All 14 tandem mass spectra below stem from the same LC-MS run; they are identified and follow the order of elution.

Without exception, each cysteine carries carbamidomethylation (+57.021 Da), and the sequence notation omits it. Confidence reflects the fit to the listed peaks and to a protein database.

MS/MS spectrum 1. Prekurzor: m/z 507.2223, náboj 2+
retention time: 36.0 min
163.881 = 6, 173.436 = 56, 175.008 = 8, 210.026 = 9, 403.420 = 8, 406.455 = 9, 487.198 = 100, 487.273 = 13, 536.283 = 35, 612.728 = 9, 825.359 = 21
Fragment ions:
ion	m/z
y4	536.283
y6	825.359
Proposed sequence: TSCEPYTR (fairly high)

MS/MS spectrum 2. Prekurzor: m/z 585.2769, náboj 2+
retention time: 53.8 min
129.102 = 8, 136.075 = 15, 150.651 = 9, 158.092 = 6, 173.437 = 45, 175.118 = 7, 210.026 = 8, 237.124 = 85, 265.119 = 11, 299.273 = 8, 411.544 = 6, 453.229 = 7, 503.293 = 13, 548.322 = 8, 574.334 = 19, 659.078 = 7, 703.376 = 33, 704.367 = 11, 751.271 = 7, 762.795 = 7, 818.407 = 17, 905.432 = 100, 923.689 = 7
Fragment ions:
ion	m/z
immonium Y	136.075
y1-NH3	158.092
y1	175.118
a2	237.124
b2	265.119
y8++	453.229
y4	503.293
y5	574.334
y6	703.376
y7	818.407
y8	905.432
Proposed sequence: TYSDEASQLR (high)

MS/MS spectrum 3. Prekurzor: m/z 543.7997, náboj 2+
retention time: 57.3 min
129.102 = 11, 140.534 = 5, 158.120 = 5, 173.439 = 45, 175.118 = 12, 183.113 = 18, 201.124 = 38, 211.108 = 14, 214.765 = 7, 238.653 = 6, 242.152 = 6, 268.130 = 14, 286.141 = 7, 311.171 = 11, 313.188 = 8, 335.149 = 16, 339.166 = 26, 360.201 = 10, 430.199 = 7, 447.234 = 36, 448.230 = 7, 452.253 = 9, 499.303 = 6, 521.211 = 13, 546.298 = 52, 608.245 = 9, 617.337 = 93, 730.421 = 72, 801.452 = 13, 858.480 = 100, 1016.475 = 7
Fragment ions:
ion	m/z
y1	175.118
a2	201.124
b2-H2O	211.108
internal-GAL	242.152
b3-H2O	268.130
b3	286.141
internal-GALA	313.188
b4-H2O	339.166
y3	360.201
y4-NH3	430.199
y4	447.234
b5-H2O	452.253
y5	546.298
y6	617.337
y7	730.421
y8	801.452
y9	858.480
Proposed sequence: EVGALAVSGQR (high)

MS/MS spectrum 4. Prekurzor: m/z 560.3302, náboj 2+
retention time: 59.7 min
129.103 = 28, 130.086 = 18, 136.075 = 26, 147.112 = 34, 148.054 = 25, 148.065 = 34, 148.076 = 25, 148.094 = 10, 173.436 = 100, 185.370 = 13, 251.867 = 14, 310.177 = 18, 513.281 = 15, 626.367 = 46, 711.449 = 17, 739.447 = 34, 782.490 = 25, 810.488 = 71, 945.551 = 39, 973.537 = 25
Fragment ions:
ion	m/z
y1-H2O	129.103
y1-NH3	130.086
immonium Y	136.075
y1	147.112
y2	310.177
b4	513.281
b5	626.367
a6	711.449
b6	739.447
a7	782.490
b7	810.488
y8-H2O	945.551
b8	973.537
Proposed sequence: RQVELLAYK (high)

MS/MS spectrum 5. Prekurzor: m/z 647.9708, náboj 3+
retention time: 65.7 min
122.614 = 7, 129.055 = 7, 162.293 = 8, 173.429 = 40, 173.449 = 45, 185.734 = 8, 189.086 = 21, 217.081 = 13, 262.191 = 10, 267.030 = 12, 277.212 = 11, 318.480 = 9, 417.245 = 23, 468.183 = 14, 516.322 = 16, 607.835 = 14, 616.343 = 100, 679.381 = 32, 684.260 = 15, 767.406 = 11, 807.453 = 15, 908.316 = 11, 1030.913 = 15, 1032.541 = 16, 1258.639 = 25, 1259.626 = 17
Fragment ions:
ion	m/z
a2	189.086
b2	217.081
y3	417.245
internal-DSQH	468.183
y4	516.322
y5	679.381
b6	684.260
y8	1032.541
y10	1258.639
Proposed sequence: SEDSQHPEPQQYVLER (fairly high)

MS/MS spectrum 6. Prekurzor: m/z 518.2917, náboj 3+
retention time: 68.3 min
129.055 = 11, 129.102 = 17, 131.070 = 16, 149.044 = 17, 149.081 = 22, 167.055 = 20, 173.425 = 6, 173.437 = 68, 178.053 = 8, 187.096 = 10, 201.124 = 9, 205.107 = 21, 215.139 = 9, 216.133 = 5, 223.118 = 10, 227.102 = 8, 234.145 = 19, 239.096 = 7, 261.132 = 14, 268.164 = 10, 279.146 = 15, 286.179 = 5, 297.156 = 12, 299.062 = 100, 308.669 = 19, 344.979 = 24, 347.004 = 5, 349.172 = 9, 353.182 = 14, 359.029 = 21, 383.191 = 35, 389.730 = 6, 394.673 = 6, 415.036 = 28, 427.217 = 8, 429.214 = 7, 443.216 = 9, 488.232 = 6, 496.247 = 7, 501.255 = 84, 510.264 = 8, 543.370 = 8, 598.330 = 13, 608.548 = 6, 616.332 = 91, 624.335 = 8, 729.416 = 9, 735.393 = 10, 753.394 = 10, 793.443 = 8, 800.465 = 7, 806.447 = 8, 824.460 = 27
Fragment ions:
ion	m/z
y1-H2O	129.102
b2	201.124
y2-H2O	216.133
y4-NH3++	223.118
y2	234.145
internal-LPG	268.164
internal-TAL	286.179
y6++	308.669
y3	349.172
internal-PGLD	383.191
y6	616.332
y7	729.416
b8-H2O	806.447
b8	824.460
Proposed sequence: VTKPEPTALPGLDSK (fairly high)

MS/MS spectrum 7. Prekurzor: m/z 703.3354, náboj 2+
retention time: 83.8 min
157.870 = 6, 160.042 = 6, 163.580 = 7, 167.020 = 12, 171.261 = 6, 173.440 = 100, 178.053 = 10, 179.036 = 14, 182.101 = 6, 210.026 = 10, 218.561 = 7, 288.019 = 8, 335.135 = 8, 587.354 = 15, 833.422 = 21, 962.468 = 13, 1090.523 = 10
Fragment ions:
ion	m/z
y5	587.354
y7	833.422
y8	962.468
y9	1090.523
Proposed sequence: VSEQEMDEVIAR (fairly high)

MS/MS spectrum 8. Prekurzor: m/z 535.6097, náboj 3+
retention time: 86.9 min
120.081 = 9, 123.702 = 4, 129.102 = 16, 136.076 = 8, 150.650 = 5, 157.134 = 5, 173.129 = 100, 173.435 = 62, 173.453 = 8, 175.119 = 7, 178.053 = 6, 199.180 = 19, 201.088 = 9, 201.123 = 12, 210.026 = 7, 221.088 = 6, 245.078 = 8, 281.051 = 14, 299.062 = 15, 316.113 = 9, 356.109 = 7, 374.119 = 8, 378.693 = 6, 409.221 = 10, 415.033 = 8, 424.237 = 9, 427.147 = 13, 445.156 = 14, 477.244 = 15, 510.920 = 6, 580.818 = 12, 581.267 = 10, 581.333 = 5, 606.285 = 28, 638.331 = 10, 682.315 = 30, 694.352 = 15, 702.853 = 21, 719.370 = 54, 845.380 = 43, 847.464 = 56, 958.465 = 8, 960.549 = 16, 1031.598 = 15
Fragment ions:
ion	m/z
a2	173.129
y1	175.119
internal-EA	201.088
b2	201.123
internal-ED	245.078
internal-DEA	316.113
internal-EDE-H2O	356.109
internal-EDE	374.119
y7++	424.237
internal-EDEA	445.156
y4	477.244
y10++	580.818
y5	606.285
y11++	638.331
y12++	702.853
y6	719.370
y7	847.464
y8	960.549
Proposed sequence: SIEDEAIKLETSNR (high)

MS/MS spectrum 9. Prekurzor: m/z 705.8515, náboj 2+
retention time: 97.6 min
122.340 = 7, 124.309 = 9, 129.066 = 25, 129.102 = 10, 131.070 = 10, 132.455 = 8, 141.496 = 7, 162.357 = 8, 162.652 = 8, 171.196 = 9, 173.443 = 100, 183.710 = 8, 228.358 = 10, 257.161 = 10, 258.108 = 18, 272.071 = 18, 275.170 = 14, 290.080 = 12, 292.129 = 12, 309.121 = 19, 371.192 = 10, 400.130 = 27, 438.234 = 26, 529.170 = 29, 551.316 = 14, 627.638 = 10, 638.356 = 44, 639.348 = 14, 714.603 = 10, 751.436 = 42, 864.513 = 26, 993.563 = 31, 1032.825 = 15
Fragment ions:
ion	m/z
y1-H2O	129.102
y2-H2O	257.161
internal-QE	258.108
b2-H2O	272.071
y2	275.170
b2	290.080
internal-YQ	292.129
internal-QEL	371.192
b3-H2O	400.130
y3	438.234
b4-H2O	529.170
y4	551.316
y5	638.356
y6	751.436
y7	864.513
y8	993.563
Proposed sequence: ECQELLSLYQK (high)

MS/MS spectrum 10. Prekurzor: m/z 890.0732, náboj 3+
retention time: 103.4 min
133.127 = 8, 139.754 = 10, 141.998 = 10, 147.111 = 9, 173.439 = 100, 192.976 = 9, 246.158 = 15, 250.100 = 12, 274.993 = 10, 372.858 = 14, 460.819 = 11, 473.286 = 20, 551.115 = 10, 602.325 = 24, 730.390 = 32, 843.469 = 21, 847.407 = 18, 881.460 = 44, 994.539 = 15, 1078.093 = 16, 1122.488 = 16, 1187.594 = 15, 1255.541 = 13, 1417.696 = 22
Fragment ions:
ion	m/z
y2	246.158
y4	473.286
y5	602.325
y6	730.390
y7	843.469
b8	847.407
b10	1122.488
y10	1187.594
Proposed sequence: KDSSSTQLCDMPMESQIQELNAR (fairly high)

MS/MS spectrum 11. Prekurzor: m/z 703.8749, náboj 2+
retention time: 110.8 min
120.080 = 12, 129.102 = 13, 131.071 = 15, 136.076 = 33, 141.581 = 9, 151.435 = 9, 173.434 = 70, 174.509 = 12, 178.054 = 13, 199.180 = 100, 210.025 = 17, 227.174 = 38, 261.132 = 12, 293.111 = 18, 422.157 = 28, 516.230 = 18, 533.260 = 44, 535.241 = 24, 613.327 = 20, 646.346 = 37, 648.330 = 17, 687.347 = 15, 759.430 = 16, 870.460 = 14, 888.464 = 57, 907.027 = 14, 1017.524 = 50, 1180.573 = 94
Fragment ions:
ion	m/z
y1-H2O	129.102
immonium Y	136.076
a2	199.180
b2	227.174
internal-YEE	422.157
y4-NH3	516.230
y4	533.260
internal-IYEE	535.241
y5	646.346
b5	648.330
y6	759.430
y7-H2O	870.460
y7	888.464
y8	1017.524
y9	1180.573
Proposed sequence: LIYEELIQEEK (high)

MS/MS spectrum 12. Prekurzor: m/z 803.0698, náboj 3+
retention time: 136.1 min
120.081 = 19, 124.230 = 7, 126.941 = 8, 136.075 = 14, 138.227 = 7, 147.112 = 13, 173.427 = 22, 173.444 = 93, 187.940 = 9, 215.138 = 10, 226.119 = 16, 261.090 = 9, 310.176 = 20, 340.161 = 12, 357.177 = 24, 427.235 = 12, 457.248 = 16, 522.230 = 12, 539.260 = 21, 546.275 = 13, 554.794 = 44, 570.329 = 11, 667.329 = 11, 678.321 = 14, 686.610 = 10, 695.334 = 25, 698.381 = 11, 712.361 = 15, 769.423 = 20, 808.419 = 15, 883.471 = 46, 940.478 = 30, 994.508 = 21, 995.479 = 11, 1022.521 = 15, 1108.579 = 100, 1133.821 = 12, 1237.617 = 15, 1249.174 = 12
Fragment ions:
ion	m/z
immonium F	120.081
immonium Y	136.075
y1	147.112
a2	215.138
internal-PQ	226.119
internal-ME	261.090
y2	310.176
internal-PQN	340.161
b3	357.177
y3	457.248
internal-PQNAQ	539.260
y9-NH3++	546.275
y9++	554.794
y4	570.329
b7-NH3	695.334
y5	698.381
b7	712.361
y6	769.423
b8-NH3	808.419
y7	883.471
b9	940.478
y8-NH3	994.508
b10-NH3	1022.521
y9	1108.579
y10	1237.617
Proposed sequence: LENLGNALDVMEPQNAQLFYK (high)

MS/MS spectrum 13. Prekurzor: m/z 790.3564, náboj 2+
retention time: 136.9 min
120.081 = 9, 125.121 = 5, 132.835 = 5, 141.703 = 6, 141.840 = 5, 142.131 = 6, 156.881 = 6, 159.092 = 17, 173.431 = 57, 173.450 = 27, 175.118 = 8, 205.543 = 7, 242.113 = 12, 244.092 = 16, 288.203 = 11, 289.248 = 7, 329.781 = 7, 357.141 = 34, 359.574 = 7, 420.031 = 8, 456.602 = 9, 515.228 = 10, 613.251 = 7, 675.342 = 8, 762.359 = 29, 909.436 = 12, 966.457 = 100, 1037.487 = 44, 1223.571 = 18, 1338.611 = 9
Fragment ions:
ion	m/z
immonium F	120.081
immonium W	159.092
y1	175.118
b2	242.113
internal-QD	244.092
y2	288.203
b3	357.141
y5	675.342
y6	762.359
y7	909.436
y8	966.457
y9	1037.487
y10	1223.571
y11	1338.611
Proposed sequence: (+42.01)-AQDWAGFSEEELR (high)

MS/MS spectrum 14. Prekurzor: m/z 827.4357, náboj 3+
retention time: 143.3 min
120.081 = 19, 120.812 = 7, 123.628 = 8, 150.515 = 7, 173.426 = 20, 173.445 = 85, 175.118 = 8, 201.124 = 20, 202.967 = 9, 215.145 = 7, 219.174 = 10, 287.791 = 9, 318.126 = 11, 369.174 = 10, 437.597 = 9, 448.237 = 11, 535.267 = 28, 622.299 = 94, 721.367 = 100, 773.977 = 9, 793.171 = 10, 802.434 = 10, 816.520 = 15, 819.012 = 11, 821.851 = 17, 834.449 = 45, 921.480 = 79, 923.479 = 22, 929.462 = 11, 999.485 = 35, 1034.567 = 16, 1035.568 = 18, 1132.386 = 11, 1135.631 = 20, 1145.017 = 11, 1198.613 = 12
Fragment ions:
ion	m/z
immonium F	120.081
y1	175.118
a2	201.124
y2-NH3	318.126
b4-H2O	369.174
y3	448.237
y4	535.267
y5	622.299
y6	721.367
y7	834.449
y8	921.480
y9	1034.567
y9 isotope	1035.568
y10	1135.631
b13	1198.613
Proposed sequence: EVTGLQGGQGLTGFTLSLVSSLCR (fairly high)

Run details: The sample under study is from Mus musculus. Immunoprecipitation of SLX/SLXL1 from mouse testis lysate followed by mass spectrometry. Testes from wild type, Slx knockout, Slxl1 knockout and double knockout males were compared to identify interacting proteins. The sample: material: testis lysate; treatment: SLX/SLXL1 antibody immunoprecipitation. Cleaved with trypsin. Precursors were fragmented using HCD.